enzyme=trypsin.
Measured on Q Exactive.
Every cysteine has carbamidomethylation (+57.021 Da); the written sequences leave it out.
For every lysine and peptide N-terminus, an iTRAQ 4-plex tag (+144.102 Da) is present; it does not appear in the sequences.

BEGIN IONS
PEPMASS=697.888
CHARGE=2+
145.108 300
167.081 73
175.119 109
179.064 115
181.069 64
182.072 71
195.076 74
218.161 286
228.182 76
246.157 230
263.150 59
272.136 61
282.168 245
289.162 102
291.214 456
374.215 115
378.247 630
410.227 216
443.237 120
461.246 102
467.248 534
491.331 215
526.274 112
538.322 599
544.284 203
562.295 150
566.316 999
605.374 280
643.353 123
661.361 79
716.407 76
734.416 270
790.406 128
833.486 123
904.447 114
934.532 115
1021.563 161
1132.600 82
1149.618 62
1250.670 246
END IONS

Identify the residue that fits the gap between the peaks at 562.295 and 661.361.
That is a gap of 99.066, so it matches valine (V) (residue mass 99.068).

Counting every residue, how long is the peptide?
It contains 10 residues.

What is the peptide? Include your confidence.
TQSTVENLSK
Estimated probability: 99%

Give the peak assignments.
145.108 -> intact tag, 218.161 -> a1, 246.157 -> b1, 291.214 -> y1, 374.215 -> b2, 378.247 -> y2, 443.237 -> b3-18, 461.246 -> b3, 491.331 -> y3, 544.284 -> b4-18, 562.295 -> b4, 605.374 -> y4, 643.353 -> b5-18, 661.361 -> b5, 716.407 -> y5-18, 734.416 -> y5, 790.406 -> b6, 833.486 -> y6, 904.447 -> b7, 934.532 -> y7, 1021.563 -> y8, 1132.600 -> y9-17, 1149.618 -> y9

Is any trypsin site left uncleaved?
No.